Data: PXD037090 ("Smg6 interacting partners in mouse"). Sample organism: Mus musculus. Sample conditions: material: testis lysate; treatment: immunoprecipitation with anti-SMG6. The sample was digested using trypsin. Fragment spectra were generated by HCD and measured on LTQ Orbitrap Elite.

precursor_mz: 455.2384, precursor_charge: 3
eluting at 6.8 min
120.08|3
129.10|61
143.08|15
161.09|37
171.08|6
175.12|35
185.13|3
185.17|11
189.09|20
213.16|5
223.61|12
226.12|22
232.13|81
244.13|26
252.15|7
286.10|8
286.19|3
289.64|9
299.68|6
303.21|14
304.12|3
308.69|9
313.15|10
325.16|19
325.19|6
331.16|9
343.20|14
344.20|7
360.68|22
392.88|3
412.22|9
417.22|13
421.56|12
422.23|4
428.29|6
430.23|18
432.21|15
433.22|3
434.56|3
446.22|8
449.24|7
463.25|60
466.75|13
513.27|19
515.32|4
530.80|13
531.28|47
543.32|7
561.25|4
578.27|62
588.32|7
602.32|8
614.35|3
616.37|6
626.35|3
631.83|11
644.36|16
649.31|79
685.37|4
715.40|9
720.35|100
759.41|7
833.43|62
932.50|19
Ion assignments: 175.12 -> y1 +R | 303.21 -> y2 +K | 463.25 -> y3 +C(cam) | 232.13 -> y3 2+ | 578.27 -> y4 +D | 289.64 -> y4 2+ | 649.31 -> y5 +A | 325.16 -> y5 2+ | 720.35 -> y6 +A | 360.68 -> y6 2+ | 833.43 -> y7 +I | 417.22 -> y7 2+ | 932.50 -> y8 +V | 466.75 -> y8 2+ | 530.80 -> y9 2+ +K | 588.32 -> y10 2+ +D | 631.83 -> y11 2+ +S | 421.56 -> y11 3+ | 189.09 -> b2 +TS | 304.12 -> b3 +D | 432.21 -> b4 +K | 531.28 -> b5 +V | 644.36 -> b6 +I | 715.40 -> b7 +A | 286.19 -> y2-NH3 | 446.22 -> y3-NH3 | 223.61 -> y3-NH3 2+ | 561.25 -> y4-NH3 | 171.08 -> b2-H2O | 286.10 -> b3-H2O | 513.27 -> b5-H2O | 626.35 -> b6-H2O | 161.09 -> a2 | 616.37 -> a6 | 449.24 -> precursor-H2O 3+ | 143.08 -> internal AA | 185.13 -> internal IA | 185.17 -> internal VI-CO | 213.16 -> internal VI | 244.13 -> internal DK | 313.15 -> internal SDK-H2O | 331.16 -> internal SDK | 343.20 -> internal DKV | 430.23 -> internal SDKV
Suggested sequence: TSDKVIAADC(cam)KR [0.99]
Modifications: carbamidomethylation on C10
Chemical formula: C55H98N18O20S
Error: +0.6 ppm
Matched intensity: 84%
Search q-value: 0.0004
Source protein: Telomerase-binding protein EST1A (Smg6, P61406)
Neutral mass: 1362.693 Da